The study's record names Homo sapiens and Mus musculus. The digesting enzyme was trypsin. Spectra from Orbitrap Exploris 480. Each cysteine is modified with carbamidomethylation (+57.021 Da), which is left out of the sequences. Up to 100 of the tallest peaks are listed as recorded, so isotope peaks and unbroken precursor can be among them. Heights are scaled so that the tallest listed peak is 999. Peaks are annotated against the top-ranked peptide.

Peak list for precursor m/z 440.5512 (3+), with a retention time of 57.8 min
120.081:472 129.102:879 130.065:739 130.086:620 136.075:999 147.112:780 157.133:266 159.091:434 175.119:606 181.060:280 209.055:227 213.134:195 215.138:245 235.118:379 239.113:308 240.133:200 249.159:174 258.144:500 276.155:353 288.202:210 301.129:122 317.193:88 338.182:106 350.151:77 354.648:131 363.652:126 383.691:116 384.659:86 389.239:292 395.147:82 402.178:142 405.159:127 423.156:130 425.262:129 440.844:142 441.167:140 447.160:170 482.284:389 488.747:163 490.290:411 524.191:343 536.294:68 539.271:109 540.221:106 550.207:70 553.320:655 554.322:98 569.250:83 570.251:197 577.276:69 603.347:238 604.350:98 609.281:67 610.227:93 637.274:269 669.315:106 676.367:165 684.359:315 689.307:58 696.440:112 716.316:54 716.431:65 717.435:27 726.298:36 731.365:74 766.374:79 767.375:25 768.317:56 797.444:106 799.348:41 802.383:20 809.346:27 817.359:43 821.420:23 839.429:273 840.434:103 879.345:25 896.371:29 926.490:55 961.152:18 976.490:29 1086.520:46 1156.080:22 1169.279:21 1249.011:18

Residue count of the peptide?
The peptide is 11 residues long.

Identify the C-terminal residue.
Lysine, K.

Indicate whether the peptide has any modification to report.
No, nothing to report.

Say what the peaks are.
129.102 (y1-H2O) | 130.086 (y1-NH3) | 136.075 (imm(Y)) | 147.112 (y1) | 159.091 (imm(W)) | 258.144 (y2-H2O) | 276.155 (y2) | 389.239 (y3) | 402.178 (int(THY)) | 488.747 (y7++) | 490.290 (y4) | 539.271 (y8++) | 676.367 (y5) | 821.420 (y6-H2O) | 839.429 (y6) | 840.434 (y6 isotope) | 976.490 (y7)

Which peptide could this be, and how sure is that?
* NGATHYWTLEK	99%

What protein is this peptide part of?
Kinesin-like protein KIF1A (KIF1A, Q12756, Homo sapiens), residues 794 to 804 (not unique: other genes encoding it, 1).

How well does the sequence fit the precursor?
Calculated m/z: 440.5508; error: +0.9 ppm.

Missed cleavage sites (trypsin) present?
None.